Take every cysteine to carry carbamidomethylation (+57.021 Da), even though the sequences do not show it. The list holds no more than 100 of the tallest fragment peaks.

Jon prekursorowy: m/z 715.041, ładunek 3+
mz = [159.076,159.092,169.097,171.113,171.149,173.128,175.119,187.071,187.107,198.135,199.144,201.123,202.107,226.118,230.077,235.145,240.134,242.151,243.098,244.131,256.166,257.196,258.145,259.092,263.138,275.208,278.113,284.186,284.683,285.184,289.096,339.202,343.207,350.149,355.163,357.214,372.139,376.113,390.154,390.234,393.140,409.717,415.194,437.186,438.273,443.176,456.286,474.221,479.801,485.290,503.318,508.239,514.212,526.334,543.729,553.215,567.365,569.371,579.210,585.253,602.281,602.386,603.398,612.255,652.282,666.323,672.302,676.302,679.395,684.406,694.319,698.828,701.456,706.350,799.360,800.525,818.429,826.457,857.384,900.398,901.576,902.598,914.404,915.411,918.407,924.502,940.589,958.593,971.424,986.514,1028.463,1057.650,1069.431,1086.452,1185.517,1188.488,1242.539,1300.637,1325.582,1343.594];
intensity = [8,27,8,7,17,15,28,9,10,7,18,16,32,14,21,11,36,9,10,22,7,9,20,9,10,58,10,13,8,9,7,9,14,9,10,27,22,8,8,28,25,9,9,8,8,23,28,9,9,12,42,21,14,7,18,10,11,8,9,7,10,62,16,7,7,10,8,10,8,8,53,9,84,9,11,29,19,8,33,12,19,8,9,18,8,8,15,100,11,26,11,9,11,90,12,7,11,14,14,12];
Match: KESYWYNDVGTVVVIDKK 99%
Modifications: none | Monoisotopic mass: 2142.0997 Da | Matched intensity: 60% | Bonds covered: 14 of 17 | Protein's organism: Ectocarpus siliculosus | Observed mass: 2142.101 Da
Ions assigned: 159.076 internal GT, 159.092 immonium W, 171.149 internal VV-CO, 173.128 internal TV-CO, 187.107 y3-NH3^2+, 199.144 internal VV, 201.123 internal TV, 230.077 internal ND, 240.134 b2-H2O, 244.131 internal DK, 257.196 y2-H2O, 258.145 b2, 275.208 y2, 278.113 internal YN, 350.149 internal YW, 357.214 internal IDK, 390.234 y3, 393.140 internal YND, 479.801 y9^2+, 503.318 y4, 508.239 b4, 543.729 b8^2+, 602.386 y5, 666.323 a5, 672.302 b11^2+, 676.302 b5-H2O, 694.319 b5, 701.456 y6, 800.525 y7, 857.384 b6, 901.576 y8, 940.589 y9-H2O, 958.593 y9, 971.424 b7, 1069.431 b8-NH3, 1086.452 b8, 1185.517 b9, 1242.539 b10, 1325.582 b11-H2O, 1343.594 b11

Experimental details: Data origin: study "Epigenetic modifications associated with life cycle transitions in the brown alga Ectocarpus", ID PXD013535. The specimen is from Ectocarpus siliculosus. Experimental condition: strain: Ec32; material: histones from isolated nuclei; extract: acid-extracted histones, SDS-PAGE gel band, protease digest. Cleavage enzyme: trypsin. MS2 spectra: HCD, acquired on Q Exactive HF-X.